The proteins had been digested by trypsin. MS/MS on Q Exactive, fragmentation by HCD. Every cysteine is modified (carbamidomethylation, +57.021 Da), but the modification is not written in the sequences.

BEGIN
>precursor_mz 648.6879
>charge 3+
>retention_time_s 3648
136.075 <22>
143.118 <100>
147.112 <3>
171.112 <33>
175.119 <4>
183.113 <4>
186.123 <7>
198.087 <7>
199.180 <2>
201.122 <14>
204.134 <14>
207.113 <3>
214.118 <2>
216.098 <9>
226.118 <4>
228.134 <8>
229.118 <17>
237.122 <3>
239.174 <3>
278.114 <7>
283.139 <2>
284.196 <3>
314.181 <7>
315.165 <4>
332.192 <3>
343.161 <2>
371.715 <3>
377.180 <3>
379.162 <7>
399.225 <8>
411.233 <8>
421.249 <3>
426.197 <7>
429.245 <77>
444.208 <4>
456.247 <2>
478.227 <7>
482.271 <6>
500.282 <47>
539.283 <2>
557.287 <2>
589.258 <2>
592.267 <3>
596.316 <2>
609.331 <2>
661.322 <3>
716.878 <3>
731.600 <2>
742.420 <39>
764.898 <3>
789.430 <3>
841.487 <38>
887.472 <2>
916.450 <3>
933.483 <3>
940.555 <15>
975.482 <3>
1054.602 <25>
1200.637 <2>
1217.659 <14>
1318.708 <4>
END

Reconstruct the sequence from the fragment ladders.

Taking the precursor at m/z 648.6879 with its charge of 3+, we get a neutral mass of 1943.042 Da.

y series | from C-terminus | start H2O + H+ (19.018):
y1 147.112: +128.094 = K
y2 204.134: +57.022 = G
y3 332.192: +128.058 = Q
y4 429.245: +97.053 = P
y5 500.282: +71.037 = A
y 742.420: +242.138 = a mass that would fit E + L/I, or K + N
y 841.487: +99.067 = V
y 940.555: +99.068 = V
y 1054.602: +114.047 = N
y 1217.659: +163.057 = Y
y 1318.708: +101.049 = T
MH+ minus the last y ion: 625.34 = a gap (residues unknown)

With a proton (1.007) as the starting point, the b ladder from the N-terminus reads:
b2 171.112: +170.105 = a mass that would fit A + V, or G + L/I
b3 284.196: +113.084 = L/I
b4 399.225: +115.029 = D

From b 399.225, y 1318.708 and the neutral mass: 227.12 = a mass that would fit A + R, or L/I + N, or Q + V

That gives <170.105>LD<227.12>TYNVV<242.138>APQGK; these steps do not settle the rest. L is written for L/I.

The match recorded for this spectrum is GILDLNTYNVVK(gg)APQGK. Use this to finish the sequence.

GI weighs 170.106, for the gap of 170.105.
LN weighs 227.127, for the gap of 227.12.
K(gg) weighs 242.138, for the gap of 242.138.
Its calculated mass is 1943.048 Da, and the precursor gives 1943.042.

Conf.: very high, 99%
Interpreted peaks:
147.11	y1
204.13	y2
332.19	y3
429.25	y4
500.28	y5
742.42	y6
371.72	y6²⁺
841.49	y7
421.25	y7²⁺
940.56	y8
1054.60	y9
1217.66	y10
609.33	y10²⁺
1318.71	y11
716.88	y12²⁺
887.47	y15²⁺
171.11	b2
284.20	b3
399.23	b4
186.12	y2-H2O
314.18	y3-H2O
315.17	y3-NH3
411.23	y4-H2O
1200.64	y10-NH3
143.12	a2
198.09	int. NT-H2O
201.12	int. LD-CO
214.12	int. NV
216.10	int. NT
226.12	int. PQ
228.13	int. LN
229.12	int. LD
278.11	int. YN
283.14	int. PQG
343.16	int. DLN
377.18	int. YNV
379.16	int. NTY
444.21	int. DLNT
456.25	int. LDLN
478.23	int. TYNV
136.08	immonium Y